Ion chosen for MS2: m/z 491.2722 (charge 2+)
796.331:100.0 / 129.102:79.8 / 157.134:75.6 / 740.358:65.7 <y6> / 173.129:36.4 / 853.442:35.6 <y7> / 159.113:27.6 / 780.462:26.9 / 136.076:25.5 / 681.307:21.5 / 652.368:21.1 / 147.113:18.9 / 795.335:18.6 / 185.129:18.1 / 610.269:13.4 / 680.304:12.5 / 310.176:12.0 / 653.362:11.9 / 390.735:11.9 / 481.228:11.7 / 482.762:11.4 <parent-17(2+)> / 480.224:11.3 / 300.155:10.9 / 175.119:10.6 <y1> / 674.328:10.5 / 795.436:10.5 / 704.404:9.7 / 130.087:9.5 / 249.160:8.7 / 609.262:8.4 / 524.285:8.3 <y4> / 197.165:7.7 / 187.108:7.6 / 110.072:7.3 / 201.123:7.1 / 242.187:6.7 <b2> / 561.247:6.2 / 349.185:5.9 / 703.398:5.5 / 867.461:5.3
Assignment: KLSEFTTR, probability 99%
Cleavages seen: 4 of 7
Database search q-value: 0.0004
Protein: Exonuclease RNase T and DNA polymerase III (Celly_0486, F0R9Z2)
Location: 181-188
Observed mass: 980.530 Da
Residues the ladder does not order: S3-E4, F5-T7
Another precursor seems to contribute: AIDAEMSSR (2+), giving b2 185.129, b3 300.155, y3 349.185, y4 480.224, y6 680.304, y7 795.335

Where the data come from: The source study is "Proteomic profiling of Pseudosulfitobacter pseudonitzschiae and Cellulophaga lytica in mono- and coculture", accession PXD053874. Species in the dataset: Cellulophaga lytica and Pseudosulfitobacter pseudonitzschiae. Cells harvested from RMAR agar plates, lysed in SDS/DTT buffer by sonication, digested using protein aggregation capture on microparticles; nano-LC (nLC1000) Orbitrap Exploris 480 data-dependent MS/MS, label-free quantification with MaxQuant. Conditions of this sample: material: cells from agar colonies; medium: RMAR agar (1.2% agar). The protein sample was treated with trypsin for digestion. MS/MS on Orbitrap Exploris 480, fragmentation by HCD.